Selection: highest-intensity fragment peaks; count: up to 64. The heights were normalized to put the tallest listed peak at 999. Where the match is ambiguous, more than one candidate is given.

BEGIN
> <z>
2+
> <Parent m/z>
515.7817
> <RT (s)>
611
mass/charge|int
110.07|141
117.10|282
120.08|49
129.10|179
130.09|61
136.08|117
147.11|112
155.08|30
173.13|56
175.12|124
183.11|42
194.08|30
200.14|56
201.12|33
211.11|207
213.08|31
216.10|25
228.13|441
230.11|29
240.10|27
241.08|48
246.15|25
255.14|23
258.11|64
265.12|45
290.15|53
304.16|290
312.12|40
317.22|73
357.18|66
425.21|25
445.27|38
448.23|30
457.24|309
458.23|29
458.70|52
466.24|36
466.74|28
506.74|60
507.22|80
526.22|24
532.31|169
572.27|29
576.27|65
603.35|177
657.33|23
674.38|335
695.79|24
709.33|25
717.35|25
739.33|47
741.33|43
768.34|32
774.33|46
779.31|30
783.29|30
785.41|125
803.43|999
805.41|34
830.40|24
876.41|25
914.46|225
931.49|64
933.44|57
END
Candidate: VQEAASQGLK - 99%
Elemental formula: C43H75N13O16 | Calculated monoisotopic mass: 1029.5455 Da | Share of listed intensity explained: 62% | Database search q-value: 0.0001 | Protein: Raftlin (Rftn1, Q6A0D4) | Residues: 148-157 | Species: Mus musculus | Residues whose order the peaks leave open: G8-L9
Assigned peaks: y1-H2O = 129.10, y1-NH3 = 130.09, y1 = 147.11, a2 = 200.14, b2-NH3 = 211.11, int. SQ = 216.10, b2 = 228.13, int. AAS = 230.11, int. QE-H2O = 240.10, int. QE = 258.11, y3 = 317.22, b3 = 357.18, y4 = 445.27, y9-H2O^2 = 457.24, y9^2 = 466.24, y5 = 532.31, y6 = 603.35, y7 = 674.38, y8-H2O = 785.41, y8 = 803.43, y9-NH3 = 914.46, y9 = 931.49

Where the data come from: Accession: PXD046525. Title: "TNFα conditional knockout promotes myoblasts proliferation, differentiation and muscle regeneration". Derived from Mus musculus. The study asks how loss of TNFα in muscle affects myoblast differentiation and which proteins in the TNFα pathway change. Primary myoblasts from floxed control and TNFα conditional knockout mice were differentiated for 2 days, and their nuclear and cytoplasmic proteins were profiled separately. Experimental condition: material: primary myoblasts; genotype: floxed control (Tnf flox); time: 2 days differentiation; extract: cytoplasmic protein fraction. The digesting enzyme was trypsin. Instrument: Orbitrap Exploris 480, HCD.